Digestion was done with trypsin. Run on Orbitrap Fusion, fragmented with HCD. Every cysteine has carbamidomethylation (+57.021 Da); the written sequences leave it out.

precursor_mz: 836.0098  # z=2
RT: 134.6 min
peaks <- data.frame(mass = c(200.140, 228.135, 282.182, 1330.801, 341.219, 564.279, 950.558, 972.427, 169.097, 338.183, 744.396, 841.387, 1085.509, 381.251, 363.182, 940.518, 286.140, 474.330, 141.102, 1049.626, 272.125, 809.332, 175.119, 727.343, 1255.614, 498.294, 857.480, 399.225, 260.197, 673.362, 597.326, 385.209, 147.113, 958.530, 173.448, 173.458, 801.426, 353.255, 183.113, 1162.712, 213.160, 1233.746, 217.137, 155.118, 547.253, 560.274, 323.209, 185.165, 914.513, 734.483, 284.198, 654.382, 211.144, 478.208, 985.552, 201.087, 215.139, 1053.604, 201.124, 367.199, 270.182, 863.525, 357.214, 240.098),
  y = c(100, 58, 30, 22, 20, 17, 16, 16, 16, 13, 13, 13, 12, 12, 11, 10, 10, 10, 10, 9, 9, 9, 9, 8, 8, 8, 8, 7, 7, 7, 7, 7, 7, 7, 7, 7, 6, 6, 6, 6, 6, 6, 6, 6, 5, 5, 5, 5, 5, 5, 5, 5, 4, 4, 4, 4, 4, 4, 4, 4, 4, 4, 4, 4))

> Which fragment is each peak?
141.10 (int(PA-CO)); 147.11 (y1); 169.10 (int(PA)); 185.17 (int(LV-CO)); 200.14 (a2); 211.14 (int(LP)); 213.16 (int(LV)); 215.14 (int(IT)); 228.14 (b2); 260.20 (y2); 282.18 (int(LPA)); 284.20 (int(ALV)); 323.21 (b3-H2O); 341.22 (b3); 381.25 (int(PALV)); 474.33 (y4); 597.33 (int(PALVSE)); 734.48 (y6); 863.53 (y7); 950.56 (y8); 1049.63 (y9); 1162.71 (y10); 1233.75 (y11); 1330.80 (y12)

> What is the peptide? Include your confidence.
NILPALVSEFITLLK (firm)
Likely interfering peptide: VDGLLVGVIANAQGLLMNYPEYR (3+, m/z 835.78): 175.12 (y1); 272.13 (b3); 338.18 (y2); 385.21 (b4); 498.29 (b5); 564.28 (y4); 654.38 (b7); 727.34 (y5); 841.39 (y6); 972.43 (y7); 1085.51 (y8); 1255.61 (y10)